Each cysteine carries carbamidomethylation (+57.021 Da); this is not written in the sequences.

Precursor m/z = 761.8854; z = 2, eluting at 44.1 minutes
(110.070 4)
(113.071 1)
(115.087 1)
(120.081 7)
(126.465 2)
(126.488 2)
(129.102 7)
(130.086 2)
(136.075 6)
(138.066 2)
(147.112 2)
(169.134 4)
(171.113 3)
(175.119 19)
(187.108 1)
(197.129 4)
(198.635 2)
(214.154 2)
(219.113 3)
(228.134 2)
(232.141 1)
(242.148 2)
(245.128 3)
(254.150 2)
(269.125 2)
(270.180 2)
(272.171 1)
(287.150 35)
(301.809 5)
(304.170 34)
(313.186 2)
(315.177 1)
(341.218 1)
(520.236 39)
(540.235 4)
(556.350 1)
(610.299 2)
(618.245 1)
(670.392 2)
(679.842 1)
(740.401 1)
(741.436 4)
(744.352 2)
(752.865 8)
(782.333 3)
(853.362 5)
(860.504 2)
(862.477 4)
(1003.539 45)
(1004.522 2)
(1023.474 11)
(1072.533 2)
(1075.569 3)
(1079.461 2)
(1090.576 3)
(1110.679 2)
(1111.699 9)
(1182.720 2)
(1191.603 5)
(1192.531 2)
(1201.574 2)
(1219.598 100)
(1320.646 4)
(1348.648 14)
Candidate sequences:
1. FRPVGLAFDSEER | high, 99%
Elemental formula: C68H103N19O21 | Error: -0.9 ppm | Explained intensity: 69% | Cleavages seen: 7 of 12 | Source protein: Pyrroloquinoline quinone-dependent pyranose dehydrogenase beta-propeller domain-containing protein (SMACR_09305, A0A8S8ZWW0) | Location: 408-420 | Residues whose order the peaks leave open: F1-V4, G5-L6, F8-D9
Annotated peaks: 175.119 (y(1)), 520.236 (y(4)), 782.333 (y(6)), 853.362 (y(7)), 1023.474 (y(9)), 670.392 (b(6)), 741.436 (b(7)), 1003.539 (b(9)), 1090.576 (b(10)), 1219.598 (b(11)), 610.299 (b(11)²⁺), 1348.648 (b(12)), 618.245 (y(5)-NH3), 1201.574 (y(11)-H2O), 679.842 (y(12)-NH3²⁺), 287.150 (b(2)-NH3), 169.134 (int PV-CO), 171.113 (int GL), 197.129 (int PV), 219.113 (int AF), 242.148 (int GLA), 254.150 (int PVG), 270.180 (int VGL), 341.218 (int VGLA), 120.081 (imm F)

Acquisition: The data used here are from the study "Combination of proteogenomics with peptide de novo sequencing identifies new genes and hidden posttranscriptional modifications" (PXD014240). Source species: Sordaria macrospora. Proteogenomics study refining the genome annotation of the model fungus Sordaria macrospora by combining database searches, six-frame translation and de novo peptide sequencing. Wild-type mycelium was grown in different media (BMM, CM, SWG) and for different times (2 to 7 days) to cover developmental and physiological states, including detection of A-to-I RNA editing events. Sample conditions: strain: R19027 (wild type); genotype: wild type; genome: PRJNA391581; material: mycelium; time: 7 days; medium: BMM liquid medium; method: trypsin digestion, pH 8. Proteins were subjected to digestion with trypsin.